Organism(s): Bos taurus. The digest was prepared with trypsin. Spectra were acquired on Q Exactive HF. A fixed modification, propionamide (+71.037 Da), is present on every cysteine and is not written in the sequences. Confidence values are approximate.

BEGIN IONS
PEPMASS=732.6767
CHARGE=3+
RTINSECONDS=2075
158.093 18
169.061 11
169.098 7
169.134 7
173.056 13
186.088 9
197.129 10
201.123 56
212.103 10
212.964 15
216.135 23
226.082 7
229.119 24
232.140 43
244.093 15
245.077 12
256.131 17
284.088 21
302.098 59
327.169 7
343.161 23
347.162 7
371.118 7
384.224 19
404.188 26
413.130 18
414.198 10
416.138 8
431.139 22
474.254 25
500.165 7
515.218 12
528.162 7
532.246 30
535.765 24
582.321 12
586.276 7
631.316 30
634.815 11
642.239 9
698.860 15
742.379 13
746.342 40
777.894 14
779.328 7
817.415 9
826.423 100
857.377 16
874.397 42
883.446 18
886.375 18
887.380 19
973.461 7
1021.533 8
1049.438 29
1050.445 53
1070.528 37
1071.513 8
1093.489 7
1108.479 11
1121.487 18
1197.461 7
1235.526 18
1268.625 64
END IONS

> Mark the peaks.
232.140 (y2 +GR), 347.162 (y3 +D), 404.188 (y4 +G), 532.246 (y5 +Q), 631.316 (y6 +V), 746.342 (y7 +D), 874.397 (y8 +Q), 973.461 (y9 +V), 1070.528 (y10 +P), 535.765 (y10++), 1268.625 (y12 +PT), 634.815 (y12++), 698.860 (y13++ +K), 742.379 (y14++ +S), 777.894 (y15++ +A), 826.423 (y16++ +P), 883.446 (y17++ +N), 302.098 (b3 +[Acetyl]-SGD), 431.139 (b4 +E), 642.239 (b6 +NP), 158.093 (y1-NH3), 515.218 (y5-NH3), 857.377 (y8-NH3), 817.415 (y16-H2O++), 169.061 (b2-H2O), 284.088 (b3-H2O), 413.130 (b4-H2O), 528.162 (b5-NH3), 1108.479 (b11-H2O), 169.098 (PA internal), 169.134 (PV-CO internal), 173.056 (GD internal), 186.088 (QG internal), 197.129 (PV internal), 212.103 (NP internal), 216.135 (SK internal), 226.082 (EN-H2O internal), 244.093 (EN internal), 245.077 (DE internal), 256.131 (PAS internal), 343.161 (VQD internal), 384.224 (PASK internal), 416.138 (GDEN internal), 582.321 (PASKPT internal)

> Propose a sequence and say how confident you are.
[Acetyl]-SGDENPASKPTPVQDVQGDGR
Chance of being right: 99%

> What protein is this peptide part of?
Platelet-activating factor acetylhydrolase IB subunit alpha1 (PAFAH1B3, Q29460), residues 2 to 22.